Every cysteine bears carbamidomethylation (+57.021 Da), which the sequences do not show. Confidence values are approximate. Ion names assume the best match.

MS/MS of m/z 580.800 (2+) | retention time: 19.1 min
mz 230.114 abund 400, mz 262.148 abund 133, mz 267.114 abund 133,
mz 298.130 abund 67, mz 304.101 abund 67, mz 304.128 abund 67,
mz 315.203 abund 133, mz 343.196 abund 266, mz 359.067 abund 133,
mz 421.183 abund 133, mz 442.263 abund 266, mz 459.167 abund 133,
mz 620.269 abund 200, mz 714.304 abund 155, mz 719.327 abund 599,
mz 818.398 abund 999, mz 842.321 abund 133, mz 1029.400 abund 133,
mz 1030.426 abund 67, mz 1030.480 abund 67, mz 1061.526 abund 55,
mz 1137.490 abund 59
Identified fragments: 262.148: y2; 620.269: y5; 719.327: y6; 818.398: y7; 230.114: b3; 343.196: b4; 442.263: b5; 315.203: a4
Ranking: {"TGAIVVNEDSR": "very high, 99%"}
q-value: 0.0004; Measured neutral mass: 1159.585 Da; Order not shown by the fragments: T1-A3, N7-D9, S10-R11

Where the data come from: The sample material stems from Cicer arietinum. The protease used was trypsin. Source instrument: TripleTOF 6600.